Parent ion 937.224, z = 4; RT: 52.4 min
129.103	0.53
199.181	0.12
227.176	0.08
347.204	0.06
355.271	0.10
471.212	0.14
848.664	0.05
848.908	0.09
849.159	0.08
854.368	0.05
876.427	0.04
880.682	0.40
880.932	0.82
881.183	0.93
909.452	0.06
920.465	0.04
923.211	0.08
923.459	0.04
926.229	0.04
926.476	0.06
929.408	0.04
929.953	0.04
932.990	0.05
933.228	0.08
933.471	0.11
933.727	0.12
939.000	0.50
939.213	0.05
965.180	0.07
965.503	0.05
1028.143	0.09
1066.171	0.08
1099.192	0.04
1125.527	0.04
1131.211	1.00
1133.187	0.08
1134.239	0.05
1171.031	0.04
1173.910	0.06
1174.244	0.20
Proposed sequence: IIKPVLTQESATYIAEEYSRLRSQDSMSSDTAR
Conf.: low, 60%
Other candidates: -
Precursor neutral mass: 3744.867 Da
Annotation:
129.103	0.53 <?>
199.181	0.12 <a2+>
227.176	0.08 <b2+>
347.204	0.06 <y3+>
355.271	0.10 <b3+>
471.212	0.14 <?>
848.664	0.05 <y30++++>
848.908	0.09 <y15++>
849.159	0.08 <?>
854.368	0.05 <y8+>
876.427	0.04 <?>
880.682	0.40 <y31++++>
880.932	0.82 <y31++++ isotope>
881.183	0.93 <y31++++ 2nd isotope>
909.452	0.06 <?>
920.465	0.04 <?>
923.211	0.08 <?>
923.459	0.04 <?>
926.229	0.04 <?>
926.476	0.06 <?>
929.408	0.04 <?>
929.953	0.04 <?>
932.990	0.05 <?>
933.228	0.08 <?>
933.471	0.11 <?>
933.727	0.12 <?>
939.000	0.50 <?>
939.213	0.05 <?>
965.180	0.07 <?>
965.503	0.05 <?>
1028.143	0.09 <y27+++>
1066.171	0.08 <?>
1099.192	0.04 <?>
1125.527	0.04 <?>
1131.211	1.00 <y30+++>
1133.187	0.08 <?>
1134.239	0.05 <?>
1171.031	0.04 <?>
1173.910	0.06 <y31+++>
1174.244	0.20 <y31+++ isotope>

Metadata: This one is from Homo sapiens. Proteolysis was carried out with trypsin. Fragmentation: HCD.